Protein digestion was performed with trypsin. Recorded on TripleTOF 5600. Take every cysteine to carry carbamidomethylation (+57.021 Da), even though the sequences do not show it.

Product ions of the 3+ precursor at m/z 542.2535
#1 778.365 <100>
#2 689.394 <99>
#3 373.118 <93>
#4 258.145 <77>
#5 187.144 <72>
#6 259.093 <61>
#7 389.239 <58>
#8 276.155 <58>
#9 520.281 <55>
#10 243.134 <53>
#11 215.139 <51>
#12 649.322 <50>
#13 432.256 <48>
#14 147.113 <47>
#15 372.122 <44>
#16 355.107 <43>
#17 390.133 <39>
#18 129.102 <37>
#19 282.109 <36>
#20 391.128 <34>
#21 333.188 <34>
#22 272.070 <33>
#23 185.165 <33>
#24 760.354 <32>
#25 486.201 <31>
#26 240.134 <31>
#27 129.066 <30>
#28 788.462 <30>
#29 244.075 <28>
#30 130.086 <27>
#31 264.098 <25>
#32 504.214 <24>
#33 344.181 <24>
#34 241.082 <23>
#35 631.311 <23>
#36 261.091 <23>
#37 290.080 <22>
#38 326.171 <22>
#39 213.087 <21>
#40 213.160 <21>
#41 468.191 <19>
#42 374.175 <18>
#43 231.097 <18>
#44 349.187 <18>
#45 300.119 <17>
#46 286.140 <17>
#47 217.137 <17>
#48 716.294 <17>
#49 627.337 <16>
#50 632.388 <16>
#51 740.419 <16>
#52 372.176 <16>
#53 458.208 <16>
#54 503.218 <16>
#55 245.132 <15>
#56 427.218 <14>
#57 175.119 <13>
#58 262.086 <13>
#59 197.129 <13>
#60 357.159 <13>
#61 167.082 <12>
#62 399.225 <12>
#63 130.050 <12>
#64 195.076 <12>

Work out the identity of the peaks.
147.113	y1
276.155	y2
389.239	y3
520.281	y4
649.322	y5
778.365	y6
290.080	b2
391.128	b3
504.214	b4
129.102	y1-H2O
130.086	y1-NH3
258.145	y2-H2O
631.311	y5-H2O
760.354	y6-H2O
272.070	b2-H2O
373.118	b3-H2O
486.201	b4-H2O
716.294	b6-H2O
262.086	a2
326.171	internal TLE-H2O
344.181	internal TLE
372.122	internal EEM-H2O
372.176	internal LEE
374.175	internal EML
390.133	internal EEM
503.218	internal LEEM

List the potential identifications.
ECTLETLEEMLEK [0.99]
Likely co-fragmented peptide: LVLDGIEVVGSLVGTR/3 at m/z 542.99, with y1 175.119, b2 213.160, y3 333.188, y4 432.256, y7 689.394, b7 740.419, y8 788.462